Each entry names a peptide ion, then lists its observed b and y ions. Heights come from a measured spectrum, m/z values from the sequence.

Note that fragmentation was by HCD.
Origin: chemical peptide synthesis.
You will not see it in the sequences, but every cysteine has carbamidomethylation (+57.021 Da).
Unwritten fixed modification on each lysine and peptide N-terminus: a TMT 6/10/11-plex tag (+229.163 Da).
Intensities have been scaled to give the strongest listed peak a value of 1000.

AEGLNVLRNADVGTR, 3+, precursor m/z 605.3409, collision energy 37
175.119 270 "y1"
276.167 20 "y2"
301.207 50 "b1"
333.188 50 "y3"
430.250 80 "b2"
432.257 1000 "y4"
444.736 10 "y8++"
487.271 120 "b3"
501.278 10 "y9++"
541.830 80 "b8++"
547.283 40 "y5"
598.851 40 "b9++"
600.355 120 "b4"
607.834 10 "y11++"
618.321 50 "y6"
634.370 30 "b10++"
691.883 840 "b11++"
692.886 180 "y13++"
714.398 210 "b5"
732.363 100 "y7"
741.417 40 "b12++"
757.408 30 "y14++"
769.928 80 "b13++"
813.467 80 "b6"
820.452 60 "b14++"
926.551 20 "b7"

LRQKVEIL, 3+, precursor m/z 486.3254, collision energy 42
132.102 1000 "y1"
245.186 579 "y2"
250.181 790 "b2++"
314.211 211 "b3++"
343.254 684 "b1"
415.781 211 "y5++"
492.840 368 "b4++"
499.355 947 "b2"
542.374 211 "b5++"
557.861 421 "y7++"
606.895 684 "b6++"
627.414 737 "b3"
830.555 158 "y5"
958.613 105 "y6"

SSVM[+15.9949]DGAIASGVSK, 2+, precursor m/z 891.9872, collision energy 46
317.202 690 "b1"
376.276 370 "y1"
404.234 1000 "b2"
463.308 620 "y2"
503.303 450 "b3"
562.376 110 "y3"
619.398 340 "y4"
650.338 10 "b4"
706.430 240 "y5"
765.365 30 "b5"
777.467 230 "y6"
822.386 50 "b6"
890.551 60 "y7"
893.424 40 "b7"
961.588 20 "y8"
1018.609 90 "y9"
1133.636 20 "y10"

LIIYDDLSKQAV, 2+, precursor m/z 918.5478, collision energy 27
317.182 40 "y3"
343.254 500 "b1"
456.338 610 "b2"
569.422 460 "b3"
674.440 90 "y4"
732.486 180 "b4"
760.460 370 "b9++"
761.472 130 "y5"
824.490 660 "b10++"
847.513 410 "b5"
860.008 1000 "b11++"
874.556 410 "y6"
962.540 390 "b6"
989.583 350 "y7"
1075.624 80 "b7"
1104.610 140 "y8"
1162.656 50 "b8"
1267.673 280 "y9"
1380.757 300 "y10"
1493.841 220 "y11"

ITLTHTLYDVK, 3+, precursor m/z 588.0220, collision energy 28
343.254 20 "b1"
376.276 280 "y1"
377.221 20 "y4++"
398.250 390 "b5++"
444.302 20 "b2"
448.774 1000 "b6++"
475.344 410 "y2"
484.287 20 "y6++"
505.316 370 "b7++"
552.816 60 "y7++"
557.386 50 "b3"
586.847 210 "b8++"
590.371 550 "y3"
603.340 10 "y8++"
644.361 350 "b9++"
658.434 280 "b4"
693.895 80 "b10++"
753.434 720 "y4"
795.493 70 "b5"
866.518 250 "y5"
967.566 120 "y6"

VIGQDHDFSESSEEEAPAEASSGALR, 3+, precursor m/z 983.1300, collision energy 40
175.119 180 "y1"
288.203 10 "y2"
329.239 220 "b1"
359.240 10 "y3"
416.262 30 "y4"
440.248 180 "b6++"
442.323 130 "b2"
497.761 1000 "b7++"
499.344 90 "b3"
503.294 40 "y5"
571.296 140 "b8++"
590.326 60 "y6"
614.812 80 "b9++"
627.403 140 "b4"
661.363 180 "y7"
679.333 70 "b10++"
708.834 10 "y14++"
722.849 30 "b11++"
742.430 550 "b5"
766.365 20 "b12++"
790.405 60 "y8"
830.886 10 "b13++"
861.442 90 "y9"
879.489 50 "b6"
958.495 360 "y10"
994.516 100 "b7"
1029.532 150 "y11"
1141.584 30 "b8"
1158.575 70 "y12"
1287.618 40 "y13"
1357.659 10 "b10"
1416.660 30 "y14"
1503.692 20 "y15"
1590.724 30 "y16"

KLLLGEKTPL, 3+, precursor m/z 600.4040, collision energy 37
229.155 550 "y2"
294.218 340 "b1++"
330.202 70 "y3"
350.760 670 "b2++"
407.302 1000 "b3++"
463.844 350 "b4++"
492.355 120 "b5++"
556.876 210 "b6++"
587.428 130 "b1"
687.460 100 "y4"
700.512 90 "b2"
735.505 90 "b7++"
786.029 80 "b8++"
813.596 80 "b3"
816.503 40 "y5"
873.524 240 "y6"
926.680 50 "b4"
983.702 30 "b5"
986.608 150 "y7"
1099.692 50 "y8"
1112.744 60 "b6"
1212.776 40 "y9"

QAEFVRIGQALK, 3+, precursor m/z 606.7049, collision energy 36
120.081 140 "imm(F)"
358.229 460 "b1"
376.276 610 "y1"
429.266 150 "b2"
480.777 400 "b6++"
489.360 470 "y2"
507.835 60 "y7++"
537.319 60 "b7++"
558.308 570 "b3"
560.397 470 "y3"
565.830 50 "b8++"
629.859 80 "b9++"
630.903 390 "y9++"
665.377 200 "b10++"
688.456 120 "y4"
695.424 190 "y10++"
705.377 620 "b4"
721.919 150 "b11++"
730.943 1000 "y11++"
745.477 550 "y5"
804.445 250 "b5"
858.561 300 "y6"

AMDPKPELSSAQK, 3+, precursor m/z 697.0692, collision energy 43
301.207 430 "b1"
376.276 270 "y1"
432.248 210 "b2"
501.296 80 "b5++"
504.334 120 "y2"
547.275 1000 "b3"
575.371 90 "y3"
614.344 70 "b7++"
644.328 10 "b4"
662.403 80 "y4"
670.886 10 "b8++"
714.402 20 "b9++"
723.440 20 "y9++"
749.435 120 "y5"
757.918 10 "b10++"
771.966 90 "y10++"
862.520 50 "y6"
991.562 10 "y7"
1088.615 170 "y8"

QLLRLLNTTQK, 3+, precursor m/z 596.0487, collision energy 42
252.671 10 "y2++"
303.195 30 "y3++"
358.229 800 "b1"
370.753 440 "b4++"
376.276 1000 "y1"
427.295 60 "b5++"
471.313 880 "b2"
483.837 80 "b6++"
504.334 580 "y2"
540.858 130 "b7++"
584.397 350 "b3"
601.875 40 "y8++"
605.382 500 "y3"
641.906 80 "b9++"
658.417 80 "y9++"
705.935 110 "b10++"
706.430 380 "y4"
714.959 350 "y10++"
740.498 60 "b4"
820.473 320 "y5"
853.582 30 "b5"
933.557 100 "y6"
966.666 20 "b6"
1046.641 70 "y7"
1080.709 40 "b7"
1181.757 10 "b8"
1410.863 20 "b10"

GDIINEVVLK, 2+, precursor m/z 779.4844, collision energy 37
287.192 70 "b1"
376.276 490 "y1"
402.219 1000 "b2"
489.360 400 "y2"
515.303 440 "b3"
588.428 280 "y3"
628.387 300 "b4"
687.497 150 "y4"
742.430 240 "b5"
816.539 100 "y5"
871.472 560 "b6"
930.582 200 "y6"
970.541 410 "b7"
1043.666 90 "y7"
1069.609 260 "b8"
1156.750 70 "y8"
1182.693 90 "b9"
1271.777 10 "y9"